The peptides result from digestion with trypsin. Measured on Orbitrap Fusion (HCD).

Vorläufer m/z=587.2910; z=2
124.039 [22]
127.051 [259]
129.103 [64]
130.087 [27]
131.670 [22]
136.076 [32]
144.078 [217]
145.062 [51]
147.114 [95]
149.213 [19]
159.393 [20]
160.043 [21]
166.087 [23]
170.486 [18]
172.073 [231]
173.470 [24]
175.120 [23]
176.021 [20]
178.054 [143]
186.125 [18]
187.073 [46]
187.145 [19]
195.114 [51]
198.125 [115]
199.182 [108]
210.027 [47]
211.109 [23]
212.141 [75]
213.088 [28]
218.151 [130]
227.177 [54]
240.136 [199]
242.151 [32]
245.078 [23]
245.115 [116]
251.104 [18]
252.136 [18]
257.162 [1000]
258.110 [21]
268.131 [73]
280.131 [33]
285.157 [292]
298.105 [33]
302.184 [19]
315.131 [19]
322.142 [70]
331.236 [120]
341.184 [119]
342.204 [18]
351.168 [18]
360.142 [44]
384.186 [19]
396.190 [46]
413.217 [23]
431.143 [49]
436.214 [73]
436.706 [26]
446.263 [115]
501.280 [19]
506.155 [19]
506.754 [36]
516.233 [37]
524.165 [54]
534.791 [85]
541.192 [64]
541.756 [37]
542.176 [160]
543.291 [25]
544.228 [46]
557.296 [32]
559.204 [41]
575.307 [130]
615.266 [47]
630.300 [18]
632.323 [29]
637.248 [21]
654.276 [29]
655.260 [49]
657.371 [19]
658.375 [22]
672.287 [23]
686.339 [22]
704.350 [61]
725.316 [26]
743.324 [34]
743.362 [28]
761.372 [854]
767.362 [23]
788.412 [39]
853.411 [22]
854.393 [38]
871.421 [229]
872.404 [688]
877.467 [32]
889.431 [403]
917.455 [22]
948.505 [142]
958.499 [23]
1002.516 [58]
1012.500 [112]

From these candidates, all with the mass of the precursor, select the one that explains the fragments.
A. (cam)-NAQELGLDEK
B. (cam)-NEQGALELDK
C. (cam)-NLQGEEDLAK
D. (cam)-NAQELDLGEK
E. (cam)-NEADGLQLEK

Candidate C.

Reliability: high
Fragment matches:
y1	147.11
y2	218.15
y3	331.24
y4	446.26
y5	575.31
y6	704.35
y7	761.37
y8	889.43
y9	1002.52
b1	172.07
b2	285.16
b3	413.22
y1-H2O	129.10
y1-NH3	130.09
y5-H2O	557.30
y6-H2O	686.34
y7-H2O	743.36
y8-H2O	871.42
y8-NH3	872.40
y8-H2O²⁺	436.21
y8-NH3²⁺	436.71
b2-NH3	268.13
b3-NH3	396.19
a1	144.08
a2	257.16
internal-GE	187.07
internal-LQ	242.15
internal-ED	245.08
internal-QGE	315.13
internal-GEED	431.14